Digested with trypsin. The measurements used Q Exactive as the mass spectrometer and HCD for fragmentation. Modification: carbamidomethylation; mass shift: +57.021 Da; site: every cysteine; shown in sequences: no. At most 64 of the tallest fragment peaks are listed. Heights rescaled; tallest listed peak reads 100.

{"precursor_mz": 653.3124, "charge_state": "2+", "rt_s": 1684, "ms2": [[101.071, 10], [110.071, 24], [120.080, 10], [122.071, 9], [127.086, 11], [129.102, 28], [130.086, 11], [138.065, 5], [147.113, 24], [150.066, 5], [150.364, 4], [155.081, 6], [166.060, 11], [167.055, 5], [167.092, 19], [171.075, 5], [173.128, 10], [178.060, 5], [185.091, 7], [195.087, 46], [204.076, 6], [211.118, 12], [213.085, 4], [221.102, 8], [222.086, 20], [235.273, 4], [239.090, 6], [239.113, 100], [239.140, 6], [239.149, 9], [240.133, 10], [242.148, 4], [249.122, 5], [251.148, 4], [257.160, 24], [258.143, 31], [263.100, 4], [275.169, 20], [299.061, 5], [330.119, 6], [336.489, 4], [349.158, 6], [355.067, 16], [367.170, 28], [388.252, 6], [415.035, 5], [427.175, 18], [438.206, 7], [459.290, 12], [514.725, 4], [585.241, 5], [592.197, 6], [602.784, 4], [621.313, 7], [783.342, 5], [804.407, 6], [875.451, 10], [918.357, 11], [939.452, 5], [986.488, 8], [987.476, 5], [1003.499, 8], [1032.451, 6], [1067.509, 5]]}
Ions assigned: 101.071 [Imm-Q] | 110.071 [Imm-H] | 120.080 [Imm-F] | 129.102 [y1-H2O] | 130.086 [y1-NH3] | 147.113 [y1] | 211.118 [a2] | 221.102 [b2-H2O] | 239.113 [b2] | 242.148 [internal IQ] | 257.160 [y2-H2O] | 258.143 [y2-NH3] | 263.100 [internal FD] | 275.169 [y2] | 349.158 [b3-H2O] | 367.170 [b3] | 388.252 [y3] | 438.206 [b4] | 459.290 [y4] | 585.241 [b5] | 602.784 [y10(2+)] | 621.313 [prec-CH4SO(2+)] | 875.451 [y8-CH4SO] | 939.452 [y8] | 1067.509 [y9]
Ranked matches:
- THQAM[Oxidation]FDAIQK (99%)
Modifications: oxidation on M5 | Monoisotopic mass: 1304.6183 Da | Error: -6.2 ppm | Share of listed intensity explained: 55% | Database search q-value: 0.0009